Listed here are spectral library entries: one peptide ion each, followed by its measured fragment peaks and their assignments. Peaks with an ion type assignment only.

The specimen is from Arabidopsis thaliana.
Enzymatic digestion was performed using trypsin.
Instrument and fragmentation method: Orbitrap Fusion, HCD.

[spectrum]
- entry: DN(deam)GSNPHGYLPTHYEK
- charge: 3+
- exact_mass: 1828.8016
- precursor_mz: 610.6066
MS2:
110.071 : 299 Imm-H
147.112 : 183 y1
203.066 : 751 a2
231.061 : 618 b2
235.119 : 238 PH internal
288.083 : 141 b3
387.693 : 273 y6++
439.220 : 359 y3
576.279 : 253 y4
622.808 : 390 y10++
662.327 : 213 y11-H2O++
671.334 : 464 y11++
677.324 : 152 y5
771.871 : 132 y13++
774.379 : 1000 y6
791.875 : 134 y14-NH3++
800.383 : 916 y14++
857.894 : 181 y15++
887.462 : 204 y7
925.347 : 140 b9-H2O
943.361 : 127 b9
1107.549 : 590 y9
1244.609 : 129 y10
Est. probability: 0.99

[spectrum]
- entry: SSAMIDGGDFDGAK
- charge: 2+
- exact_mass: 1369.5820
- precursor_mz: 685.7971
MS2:
104.053 : 73 Imm-M
129.102 : 42 y1-H2O
147.077 : 38 a2
147.113 : 50 y1
157.061 : 163 b2-H2O
175.072 : 43 b2
175.090 : 73 AM-CO internal
201.123 : 54 y2-NH3
203.084 : 60 AM internal
228.098 : 672 b3-H2O
246.108 : 533 b3
275.171 : 243 y3
345.104 : 31 DGGD internal
349.153 : 79 a4
359.139 : 34 b4-H2O
377.149 : 227 b4
390.199 : 102 y4
490.234 : 32 b5
537.266 : 154 y5
709.317 : 67 y7
766.335 : 531 y8
863.359 : 55 y9-H2O
881.362 : 1000 y9
976.426 : 40 y10-H2O
994.445 : 554 y10
1125.485 : 140 y11
1196.515 : 48 y12
Est. probability: 0.99

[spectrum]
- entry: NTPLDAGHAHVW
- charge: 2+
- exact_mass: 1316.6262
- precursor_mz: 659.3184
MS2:
110.071 : 118 Imm-H
183.149 : 250 PL-CO internal
188.103 : 472 a2
205.097 : 157 y1
211.145 : 146 PL internal
216.098 : 296 b2
304.167 : 146 y2
326.174 : 170 PLD internal
551.776 : 1000 y10++
591.291 : 130 PLDAGH internal
650.319 : 166 precursor-H2O++
706.345 : 169 y6
777.378 : 142 y7
892.407 : 420 y8
1005.487 : 212 y9
1102.543 : 703 y10
Est. probability: 0.99

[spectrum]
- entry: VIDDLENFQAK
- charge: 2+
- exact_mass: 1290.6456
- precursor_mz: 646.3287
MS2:
120.081 : 51 Imm-F
129.102 : 47 y1-H2O
185.165 : 1000 a2
201.123 : 45 y2-NH3
213.160 : 201 b2
218.148 : 63 y2
344.146 : 142 IDD internal
443.216 : 68 b4
493.276 : 63 y4
607.325 : 210 y5
736.366 : 230 y6
849.442 : 153 y7
964.483 : 186 y8
1079.503 : 852 y9
Est. probability: 0.99

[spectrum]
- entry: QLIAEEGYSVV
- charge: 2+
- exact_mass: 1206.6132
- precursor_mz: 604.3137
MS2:
86.096 : 327 Imm-L/I
118.086 : 284 y1
136.075 : 1000 Imm-Y
159.113 : 349 SV-CO internal
187.108 : 237 SV internal
201.086 : 188 AE internal
214.154 : 243 a2
217.155 : 334 y2
242.150 : 392 b2
316.114 : 137 EEG internal
338.208 : 335 b3-NH3
355.234 : 263 b3
387.148 : 136 AEEG internal
426.274 : 107 b4
443.212 : 111 IAEE internal
538.287 : 219 b5-NH3
555.314 : 235 b5
667.327 : 114 b6-NH3
684.355 : 169 b6
723.368 : 318 b7-H2O
724.352 : 113 b7-NH3
741.379 : 446 b7
973.463 : 322 b9-H2O
Est. probability: 0.99